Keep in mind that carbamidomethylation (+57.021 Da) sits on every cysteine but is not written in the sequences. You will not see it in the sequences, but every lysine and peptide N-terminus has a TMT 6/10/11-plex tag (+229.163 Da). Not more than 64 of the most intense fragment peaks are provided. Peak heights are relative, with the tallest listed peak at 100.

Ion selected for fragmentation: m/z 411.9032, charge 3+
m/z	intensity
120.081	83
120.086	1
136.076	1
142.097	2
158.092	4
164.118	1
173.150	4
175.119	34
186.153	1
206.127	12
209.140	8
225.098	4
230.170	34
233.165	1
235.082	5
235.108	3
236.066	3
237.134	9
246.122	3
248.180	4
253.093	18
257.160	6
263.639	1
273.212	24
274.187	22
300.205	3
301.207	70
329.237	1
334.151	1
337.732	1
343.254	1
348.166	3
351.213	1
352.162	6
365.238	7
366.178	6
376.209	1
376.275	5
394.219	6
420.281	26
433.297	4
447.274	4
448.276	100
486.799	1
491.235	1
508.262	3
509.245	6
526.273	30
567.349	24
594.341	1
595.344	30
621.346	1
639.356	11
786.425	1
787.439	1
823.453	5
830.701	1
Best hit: AFFLDHVR
Assignment confidence: 0.99
PTMs: only the fixed ones; Share of listed intensity explained: 90%; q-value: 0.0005; From protein: Unconventional myosin-Ic (MYO1C, O00159); Position in protein: 806-813; Taxon: Homo sapiens; Neutral mass: 1232.688 Da; Order not fixed by the main ion series: none
Fragment assignments: imm F 120.081, y1-NH3 158.092, y1 175.119, y3++ 206.127, int(HV-CO) 209.140, int(DH-CO) 225.098, tag ion 230.170, int(HV) 237.134, int(DH) 253.093, y2-NH3 257.160, y4++ 263.639, a1 273.212, y2 274.187, b1 301.207, int(DHV) 352.162, int(LDH) 366.178, y3-NH3 394.219, a2 420.281, b2 448.276, y4-H2O 508.262, y4-NH3 509.245, y4 526.273, a3 567.349, b3 595.344, y5-H2O 621.346, y5 639.356, y6 786.425, b5 823.453

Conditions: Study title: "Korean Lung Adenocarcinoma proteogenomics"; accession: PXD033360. The sample derives from Homo sapiens. The sample: material: lung tissue; clinical group: never-smoker lung adenocarcinoma without EGFR or ALK alteration; extract: tryptic peptides, high-pH reversed-phase fraction, global proteome; fraction: 21. Protease: trypsin. Acquisition: HCD on Q Exactive.